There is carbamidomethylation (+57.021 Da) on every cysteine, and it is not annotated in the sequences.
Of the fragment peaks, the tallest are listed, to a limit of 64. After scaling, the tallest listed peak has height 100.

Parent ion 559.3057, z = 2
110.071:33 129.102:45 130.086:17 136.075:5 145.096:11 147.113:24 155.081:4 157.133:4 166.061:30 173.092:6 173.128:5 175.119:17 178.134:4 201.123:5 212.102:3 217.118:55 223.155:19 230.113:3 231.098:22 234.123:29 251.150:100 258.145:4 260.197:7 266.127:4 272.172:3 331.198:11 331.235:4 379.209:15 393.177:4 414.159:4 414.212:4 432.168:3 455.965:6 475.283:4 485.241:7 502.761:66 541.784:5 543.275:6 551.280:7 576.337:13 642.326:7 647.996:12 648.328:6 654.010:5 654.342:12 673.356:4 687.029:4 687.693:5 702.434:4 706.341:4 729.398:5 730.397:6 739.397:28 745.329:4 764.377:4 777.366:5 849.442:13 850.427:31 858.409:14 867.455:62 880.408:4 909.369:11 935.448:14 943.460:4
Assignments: y1 +K (147.11), y2 +L (260.20), y3 +A (331.24), y5 +GS (475.28), y6 +T (576.34), y7 +Y (739.40), y8 +Q (867.46), y9 2+ +H (502.76), b2 +LH (251.15), b3 +Q (379.21), b8 (858.41), y1-H2O (129.10), y1-NH3 (130.09), y8-H2O (849.44), y8-NH3 (850.43), a2 (223.16), HQ internal (266.13), QYT internal (393.18), imm(H) (110.07), imm(Y) (136.08)
Interpretation: LHQYTGSALK
P(correct): 99%
Modifications: none
Chemical formula: C50H80N14O15
Monoisotopic mass: 1116.5928 Da
Explained intensity: 57%
Backbone bonds with an ion: 8 of 9
Precursor neutral mass: 1116.597 Da
Order not shown by the fragments: G6-S7

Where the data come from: Source species: Homo sapiens. These are HCD spectra.